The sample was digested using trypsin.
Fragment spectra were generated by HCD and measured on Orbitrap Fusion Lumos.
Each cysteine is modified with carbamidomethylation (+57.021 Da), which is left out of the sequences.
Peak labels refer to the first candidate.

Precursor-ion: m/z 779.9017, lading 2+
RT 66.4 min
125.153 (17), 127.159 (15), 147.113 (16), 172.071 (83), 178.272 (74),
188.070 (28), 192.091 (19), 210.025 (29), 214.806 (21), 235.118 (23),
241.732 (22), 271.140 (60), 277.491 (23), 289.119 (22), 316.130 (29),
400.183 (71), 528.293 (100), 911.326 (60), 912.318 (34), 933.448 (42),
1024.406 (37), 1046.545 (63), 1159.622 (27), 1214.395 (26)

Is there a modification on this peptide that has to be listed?
Yes. Modification entry: carbamylation on the N-terminus.

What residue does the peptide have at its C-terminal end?
Lysine, K.

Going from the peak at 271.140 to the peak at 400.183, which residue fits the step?
That is a gap of 129.043, so it matches glutamate (E) (residue mass 129.043).

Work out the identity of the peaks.
| m/z | ion |
|---|---|
| 147.113 | y1 |
| 528.293 | y4 |
| 933.448 | y7 |
| 1046.545 | y8 |
| 1159.622 | y9 |
| 172.071 | b1 |
| 271.140 | b2 |
| 400.183 | b3 |
| 235.118 | internal PH |

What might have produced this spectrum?
(+43.01)-QVEILNQYPHFK
Confidence: very likely, 90%

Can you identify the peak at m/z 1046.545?
That peak, m/z 1046.545, is y8: the last 8 residues (LNQYPHFK), charge 1+.

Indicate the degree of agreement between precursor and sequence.
The theoretical m/z is 779.9043, which gives an error of -3.3 ppm.